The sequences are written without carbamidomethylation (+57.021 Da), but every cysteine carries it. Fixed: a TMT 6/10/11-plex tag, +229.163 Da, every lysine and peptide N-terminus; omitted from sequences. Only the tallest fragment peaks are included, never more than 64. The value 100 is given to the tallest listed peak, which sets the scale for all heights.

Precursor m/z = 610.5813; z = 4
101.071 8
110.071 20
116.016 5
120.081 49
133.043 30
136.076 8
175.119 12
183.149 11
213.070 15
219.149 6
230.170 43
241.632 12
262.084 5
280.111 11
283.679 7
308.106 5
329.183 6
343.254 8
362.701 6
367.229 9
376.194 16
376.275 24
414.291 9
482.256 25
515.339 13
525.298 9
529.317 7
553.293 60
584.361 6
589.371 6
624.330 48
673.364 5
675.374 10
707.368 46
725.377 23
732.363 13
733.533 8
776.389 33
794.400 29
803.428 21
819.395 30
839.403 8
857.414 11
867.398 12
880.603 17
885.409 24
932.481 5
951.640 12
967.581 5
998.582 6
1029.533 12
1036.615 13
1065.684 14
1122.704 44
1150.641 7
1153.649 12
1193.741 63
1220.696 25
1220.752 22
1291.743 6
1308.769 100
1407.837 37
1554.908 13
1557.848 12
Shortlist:
#1 HDAATCFVDAGNAFKK [99%]
Mods: only the fixed ones; Molecular formula: C100[13C]12H174N25[15N]3O30S; Calculated monoisotopic mass: 2438.2985 Da; Precursor error: -1.0 ppm; Share of listed intensity explained: 65%; Cleavages seen: 15 of 15; Protein match: Alpha-soluble NSF attachment protein (NAPA, P54920); Position in protein: 79-94; Protein's organism: Homo sapiens; Precursor neutral mass: 2438.296 Da; Residues the ladder does not order: none
Assignments: 1308.769 = y8, 1193.741 = y7, 553.293 = b3, 120.081 = imm. F, 624.330 = b4, 707.368 = b5-H2O, 1122.704 = y6, 230.170 = cleaved tag, 1407.837 = y9, 133.043 = imm. C(cam), 482.256 = b2, 376.275 = y1, 885.409 = b6, 725.377 = b5, 110.071 = imm. H, 880.603 = y3, 1065.684 = y5, 1554.908 = y10, 241.632 = b2²⁺, 951.640 = y4, 867.398 = b6-H2O, 280.111 = internal-CF-CO, 857.414 = a6, 367.229 = b1, 525.298 = a3, 733.533 = y2, 1291.743 = y8-NH3, 262.084 = internal-TC, 308.106 = internal-CF

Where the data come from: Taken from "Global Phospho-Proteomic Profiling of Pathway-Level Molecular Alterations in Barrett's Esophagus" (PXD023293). The sample was taken from Homo sapiens. Recorded for this sample: material: esophageal biopsy; multiplexed: Barrett's esophagus, paired adjacent normal and non-Barrett's control biopsies. Digestion protease: trypsin. The measurements were made on Q Exactive HF-X. These are deconvoluted peaks, so an ion of higher charge, the precursor included, can appear at its 1+ m/z.